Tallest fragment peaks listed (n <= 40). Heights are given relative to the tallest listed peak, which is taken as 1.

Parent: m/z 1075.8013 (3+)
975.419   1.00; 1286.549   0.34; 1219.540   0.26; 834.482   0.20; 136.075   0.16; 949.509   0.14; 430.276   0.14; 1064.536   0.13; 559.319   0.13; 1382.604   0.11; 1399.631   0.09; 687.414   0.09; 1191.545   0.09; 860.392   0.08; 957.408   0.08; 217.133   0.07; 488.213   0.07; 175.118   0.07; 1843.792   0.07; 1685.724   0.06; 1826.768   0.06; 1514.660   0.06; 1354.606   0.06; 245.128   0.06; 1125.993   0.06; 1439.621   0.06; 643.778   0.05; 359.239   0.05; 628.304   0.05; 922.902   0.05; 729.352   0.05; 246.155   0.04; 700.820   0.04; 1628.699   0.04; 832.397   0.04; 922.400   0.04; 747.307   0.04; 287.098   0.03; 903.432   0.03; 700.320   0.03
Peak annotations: 175.118 y1 +R | 246.155 y2 +A | 359.239 y3 +L | 430.276 y4 +A | 559.319 y5 +E | 687.414 y6 +K | 834.482 y7 +F | 949.509 y8 +D | 1064.536 y9 +D | 1286.549 y10 +C(cys) | 643.778 y10²⁺ | 1399.631 y11 +I | 700.320 y11²⁺ | 1514.660 y12 +D | 1628.699 y13 +N | 1685.724 y14 +G | 1843.792 y16 +GT | 922.400 y16²⁺ | 1125.993 y19²⁺ +PFY | 628.304 b5 | 729.352 b6 +T | 860.392 b7 +M | 975.419 b8 +D | 488.213 b8²⁺ | 1219.540 b10 +PF | 1382.604 b11 +Y | 1439.621 b12 +G | 1826.768 b16 | 957.408 b8-H2O | 832.397 a7 | 1191.545 a10 | 1354.606 a11 | 217.133 internal PF-CO | 245.128 internal PF | 287.098 internal GND | 136.075 imm(Y) | 700.820 y11²⁺+i | 922.902 y16²⁺+i
Top hit: IDRNETMDPFYGTGNDIC(cys)DDFKEALAR
Estimated probability: 0.90
Modified residues: cysteinylation on C18 | Precursor mass error: -0.9 ppm | Explained intensity: 98% | Cleavages seen: 21 of 26 | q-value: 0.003 | Stretches of unproven order: I1-E5, P9-F10

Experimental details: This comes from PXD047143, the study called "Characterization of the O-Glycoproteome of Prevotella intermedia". Species: Prevotella intermedia ATCC 25611 = DSM 20706. Sample conditions: strain: ATCC 25611. The peptides come from proteins digested with trypsin. Data were collected on Orbitrap Fusion Lumos.